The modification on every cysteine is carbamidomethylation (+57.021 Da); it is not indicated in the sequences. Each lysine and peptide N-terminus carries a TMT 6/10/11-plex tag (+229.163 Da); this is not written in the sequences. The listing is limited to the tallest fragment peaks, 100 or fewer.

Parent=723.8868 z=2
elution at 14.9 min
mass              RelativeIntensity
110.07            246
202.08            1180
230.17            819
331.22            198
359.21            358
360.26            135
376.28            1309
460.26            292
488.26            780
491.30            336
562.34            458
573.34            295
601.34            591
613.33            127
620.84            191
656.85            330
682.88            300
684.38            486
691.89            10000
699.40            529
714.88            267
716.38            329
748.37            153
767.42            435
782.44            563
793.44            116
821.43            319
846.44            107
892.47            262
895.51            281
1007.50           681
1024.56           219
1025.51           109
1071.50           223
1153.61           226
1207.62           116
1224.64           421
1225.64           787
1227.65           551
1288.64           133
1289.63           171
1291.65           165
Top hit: EELM[+15.9949]HADK
Reliability: 99%
PTMs: oxidation on M4 | Calculated monoisotopic mass: 1445.7590 Da | Precursor error: +0.0 ppm | Explained intensity: 77% | Backbone bonds with an ion: 7 of 7 | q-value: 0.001 | Precursor neutral mass: 1445.759 Da | Residues the ladder does not order: none
Assignments: imm H = 110.07 | tag ion = 230.17 | a1 = 331.22 | b1 = 359.21 | y1 = 376.28 | a2 = 460.26 | b2 = 488.26 | y2 = 491.30 | y3 = 562.34 | a3 = 573.34 | b3 = 601.34 | b4-CH4SO = 684.38 | precursor-CH4SO^2 = 691.89 | y4 = 699.40 | precursor-H2O^2 = 714.88 | b4 = 748.37 | y5-CH4SO = 782.44 | b5-CH4SO = 821.43 | y5 = 846.44 | b6-CH4SO = 892.47 | y6-CH4SO = 895.51 | b7-CH4SO = 1007.50 | y7-CH4SO = 1024.56 | b7 = 1071.50

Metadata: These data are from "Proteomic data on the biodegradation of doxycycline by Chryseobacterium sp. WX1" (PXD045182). In terms of species, the sample is from Chryseobacterium sp. P567. Enzyme: trypsin. The instrument was Orbitrap Exploris 480, and the fragmentation method was HCD.